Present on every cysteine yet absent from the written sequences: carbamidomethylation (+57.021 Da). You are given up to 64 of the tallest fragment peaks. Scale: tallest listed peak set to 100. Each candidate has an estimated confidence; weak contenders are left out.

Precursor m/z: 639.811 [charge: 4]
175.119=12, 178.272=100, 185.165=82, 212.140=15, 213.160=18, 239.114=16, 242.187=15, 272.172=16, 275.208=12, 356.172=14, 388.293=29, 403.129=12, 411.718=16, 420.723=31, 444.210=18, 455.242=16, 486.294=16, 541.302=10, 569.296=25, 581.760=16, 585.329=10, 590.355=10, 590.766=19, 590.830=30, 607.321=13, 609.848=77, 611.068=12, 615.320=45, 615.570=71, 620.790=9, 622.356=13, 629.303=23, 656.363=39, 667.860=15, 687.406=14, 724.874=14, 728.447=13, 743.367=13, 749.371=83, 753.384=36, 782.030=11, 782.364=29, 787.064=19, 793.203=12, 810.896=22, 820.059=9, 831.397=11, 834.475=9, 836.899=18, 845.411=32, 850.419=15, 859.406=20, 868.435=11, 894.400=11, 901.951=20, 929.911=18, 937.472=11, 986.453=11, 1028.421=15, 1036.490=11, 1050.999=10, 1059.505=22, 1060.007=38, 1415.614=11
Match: VIKDEALS(ph)DGDDLRDFPSDLKK (high, 99%)
PTMs: phosphorylation on S8; Formula: C107H175N28O42P; Theoretical neutral mass: 2555.2156 Da; Share of listed intensity explained: 50%; Backbone bonds with an ion: 13 of 21; Observed mass: 2555.215 Da
Interpreted peaks: a2+ = 185.165, b2+ = 213.160, y2+ = 275.208, y3+ = 388.293, int KDEA = 444.210, y4-NH3+ = 486.294, int PSDLK = 541.302, b5+ = 585.329, y5+ = 590.355, y10++ = 609.848, precursor-H3PO4++++ = 615.320, precursor-H3PO4++++ 13C = 615.570, b12-H3PO4++ = 620.790, b6+ = 656.363, y6+ = 687.406, y12++ = 724.874, y13++ = 753.384, y20+++ = 782.030, y20+++ 13C = 782.364, y14++ = 810.896, y7+ = 834.475, y15-H3PO4++ = 845.411, y15++ = 894.400, y16-H3PO4++ = 901.951, y17-H3PO4++ = 937.472, y17++ = 986.453, y19-H3PO4++ = 1059.505, y19-H3PO4++ 13C = 1060.007

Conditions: The study's record names Saccharomyces cerevisiae and Homo sapiens. Recorded for this sample: extract: phosphopeptides (Fe(III)-IMAC enrichment). Data acquired on Orbitrap Fusion Lumos.